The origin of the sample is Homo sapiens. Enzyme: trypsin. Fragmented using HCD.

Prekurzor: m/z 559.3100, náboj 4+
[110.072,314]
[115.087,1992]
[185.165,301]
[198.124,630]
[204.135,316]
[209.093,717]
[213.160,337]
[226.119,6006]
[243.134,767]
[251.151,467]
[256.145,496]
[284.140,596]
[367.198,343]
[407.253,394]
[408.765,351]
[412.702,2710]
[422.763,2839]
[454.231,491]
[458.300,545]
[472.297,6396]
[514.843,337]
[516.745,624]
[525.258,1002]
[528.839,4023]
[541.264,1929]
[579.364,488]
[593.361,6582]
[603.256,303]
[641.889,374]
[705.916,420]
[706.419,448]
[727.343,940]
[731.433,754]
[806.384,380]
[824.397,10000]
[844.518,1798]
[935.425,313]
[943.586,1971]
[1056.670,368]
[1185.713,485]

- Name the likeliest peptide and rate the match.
  HLRPGGILVLEPQPWSSYGK
Certainty: 99%

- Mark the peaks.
  imm H	110.072
int. LV-CO	185.165
int. PQ-CO	198.124
y2	204.135
int. LV	213.160
int. PQ	226.119
int. LE	243.134
b2	251.151
int. PW-CO	256.145
int. PW	284.140
y3	367.198
b3	407.253
y7^2	412.702
b8^2	422.763
y4	454.231
b9^2	472.297
y9-NH3^2	516.745
y9^2	525.258
b10^2	528.839
y5	541.264
b11^2	593.361
b12^2	641.889
b13^2	705.916
b13^2 iso1	706.419
y6	727.343
b7	731.433
y7-H2O	806.384
y7	824.397
b8	844.518
y8-NH3	935.425
b9	943.586
b10	1056.670
b11	1185.713

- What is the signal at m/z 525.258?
  The peak at m/z 525.258 is y9^2: the last 9 residues (PQPWSSYGK), charge 2+.

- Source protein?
  7SK snRNA methylphosphate capping enzyme (MEPCE, Q7L2J0), residues 606 to 625.

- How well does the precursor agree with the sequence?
  m/z calculated: 559.3075. Resulting error: +4.5 ppm.